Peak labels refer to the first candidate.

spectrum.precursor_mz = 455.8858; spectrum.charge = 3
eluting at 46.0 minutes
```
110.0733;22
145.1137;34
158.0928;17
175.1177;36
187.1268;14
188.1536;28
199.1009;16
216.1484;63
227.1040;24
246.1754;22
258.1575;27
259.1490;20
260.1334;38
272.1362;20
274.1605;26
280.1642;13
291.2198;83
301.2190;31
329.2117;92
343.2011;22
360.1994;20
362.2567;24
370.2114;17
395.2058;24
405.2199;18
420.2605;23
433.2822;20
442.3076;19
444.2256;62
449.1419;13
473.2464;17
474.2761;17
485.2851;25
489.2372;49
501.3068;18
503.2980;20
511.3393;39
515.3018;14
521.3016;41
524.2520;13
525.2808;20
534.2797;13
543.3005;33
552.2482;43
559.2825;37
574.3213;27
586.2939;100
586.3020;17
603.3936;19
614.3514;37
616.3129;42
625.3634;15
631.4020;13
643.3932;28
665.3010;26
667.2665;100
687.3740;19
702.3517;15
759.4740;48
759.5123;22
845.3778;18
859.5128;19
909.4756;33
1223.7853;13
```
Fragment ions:
158.0928,y1-NH3
175.1177,y1
260.1334,b1
360.1994,y3
395.2058,a2
489.2372,y4
524.2520,a3
552.2482,b3
586.2939,y5
667.2665,b4
Peptide call: [iTRAQ4plex]-DYEDIPENAR
Confidence: firm, 99%
Modifications: an iTRAQ 4-plex tag on the N-terminus; Precursor mass error: +1.9 ppm; Cleavages seen: 7 of 9; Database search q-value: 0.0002; Source protein: Lon protease (lon-2, B7J6T4); Position in protein: 754-763; Protein's organism: Acidithiobacillus ferrooxidans; Observed mass: 1364.636 Da; Order not shown by the fragments: Y2-E3, N8-A9

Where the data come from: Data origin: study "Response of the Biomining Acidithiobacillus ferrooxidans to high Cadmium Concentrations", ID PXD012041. The analysed material came from Acidithiobacillus ferrooxidans ATCC 53993. Experimental condition: strain: ATCC 53993; material: cells; itraq mix: control (114), adapted to 100 mM CdSO4 (115), 60 min shock in 75 mM CdSO4 (116). Cleavage enzyme: trypsin. For these measurements the instrument was TripleTOF 5600.